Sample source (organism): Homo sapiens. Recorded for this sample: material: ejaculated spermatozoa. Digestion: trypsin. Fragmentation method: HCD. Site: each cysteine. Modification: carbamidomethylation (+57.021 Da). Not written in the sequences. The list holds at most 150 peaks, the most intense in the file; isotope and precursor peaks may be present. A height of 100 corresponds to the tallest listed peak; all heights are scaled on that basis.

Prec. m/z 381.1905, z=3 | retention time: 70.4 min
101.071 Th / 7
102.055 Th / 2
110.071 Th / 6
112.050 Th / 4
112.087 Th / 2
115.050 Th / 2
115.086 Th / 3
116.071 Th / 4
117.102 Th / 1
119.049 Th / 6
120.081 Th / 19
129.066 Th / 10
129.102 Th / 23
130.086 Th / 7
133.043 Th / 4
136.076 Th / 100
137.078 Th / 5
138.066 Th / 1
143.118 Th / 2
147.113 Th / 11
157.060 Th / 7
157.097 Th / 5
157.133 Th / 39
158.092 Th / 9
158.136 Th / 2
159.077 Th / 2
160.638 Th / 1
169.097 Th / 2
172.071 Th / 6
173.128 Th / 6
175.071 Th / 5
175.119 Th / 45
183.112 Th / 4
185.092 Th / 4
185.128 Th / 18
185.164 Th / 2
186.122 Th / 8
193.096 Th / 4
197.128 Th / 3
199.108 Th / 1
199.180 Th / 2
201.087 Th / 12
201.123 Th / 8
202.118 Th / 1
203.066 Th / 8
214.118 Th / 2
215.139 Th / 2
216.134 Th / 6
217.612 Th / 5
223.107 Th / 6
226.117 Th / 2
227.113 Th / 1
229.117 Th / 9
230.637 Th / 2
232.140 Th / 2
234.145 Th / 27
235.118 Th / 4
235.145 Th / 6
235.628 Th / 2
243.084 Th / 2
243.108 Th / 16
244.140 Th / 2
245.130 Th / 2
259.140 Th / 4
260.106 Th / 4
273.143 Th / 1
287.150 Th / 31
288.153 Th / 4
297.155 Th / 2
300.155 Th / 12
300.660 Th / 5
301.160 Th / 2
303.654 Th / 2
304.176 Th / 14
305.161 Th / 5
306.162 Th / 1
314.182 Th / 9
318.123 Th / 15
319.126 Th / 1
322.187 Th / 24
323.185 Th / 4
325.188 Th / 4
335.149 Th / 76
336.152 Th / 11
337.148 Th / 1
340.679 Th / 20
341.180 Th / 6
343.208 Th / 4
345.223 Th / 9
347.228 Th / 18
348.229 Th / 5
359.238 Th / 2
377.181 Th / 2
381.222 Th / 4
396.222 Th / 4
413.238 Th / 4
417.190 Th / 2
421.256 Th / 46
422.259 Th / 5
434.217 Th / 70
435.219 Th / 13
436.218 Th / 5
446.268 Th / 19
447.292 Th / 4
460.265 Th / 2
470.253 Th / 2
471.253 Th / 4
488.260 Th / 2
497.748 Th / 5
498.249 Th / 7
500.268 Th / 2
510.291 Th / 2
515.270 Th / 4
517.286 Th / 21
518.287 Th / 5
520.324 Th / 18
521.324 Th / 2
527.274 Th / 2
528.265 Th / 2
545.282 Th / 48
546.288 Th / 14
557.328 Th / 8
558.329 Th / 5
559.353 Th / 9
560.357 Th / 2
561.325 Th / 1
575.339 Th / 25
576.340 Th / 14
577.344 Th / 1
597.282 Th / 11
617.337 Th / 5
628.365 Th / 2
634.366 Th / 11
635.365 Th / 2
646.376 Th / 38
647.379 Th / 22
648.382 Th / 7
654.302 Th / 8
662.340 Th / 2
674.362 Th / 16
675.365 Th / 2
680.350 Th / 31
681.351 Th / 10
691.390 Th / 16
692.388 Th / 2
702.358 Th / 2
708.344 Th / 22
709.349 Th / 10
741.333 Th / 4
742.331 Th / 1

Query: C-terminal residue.
Arginine, R.

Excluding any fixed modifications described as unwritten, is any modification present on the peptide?
No, none to report.

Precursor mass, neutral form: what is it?
From (m/z − 1.00728) × 3 we get 1140.550 Da.

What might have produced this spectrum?
FRPSGYVCR
Confidence in the match: confident, 99%

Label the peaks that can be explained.
136.076 immonium Y; 335.149 y2; 434.217 y3; 545.282 b5; 175.119 y1; 287.150 b2-NH3; 680.350 a6; 708.344 b6; 517.286 a5; 120.081 immonium F; 318.123 y2-NH3; 546.288 b5 13C; 304.176 b2; 435.219 y3 13C; 597.282 y4; 336.152 y2 13C; 681.351 a6 13C; 709.349 b6 13C; 158.092 y1-NH3; 654.302 y5; 137.078 immonium Y 13C; 217.612 y3²⁺; 518.287 a5 13C; 497.748 y8²⁺; 436.218 y3 13C2; 741.333 y6; 288.153 b2-NH3 13C; 133.043 immonium C(cam); 112.087 immonium R-NH3; 460.265 a4; 527.274 b5-H2O; 417.190 y3-NH3; 235.628 b4-H2O²⁺; 488.260 b4; 470.253 b4-H2O; 273.143 b5²⁺; 319.126 y2-NH3 13C; 742.331 y6 13C

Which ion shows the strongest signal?
Peak at m/z 136.076, assigned immonium Y: the immonium ion of tyrosine.

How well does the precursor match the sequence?
The computed m/z is 381.1906; the error is therefore -0.2 ppm.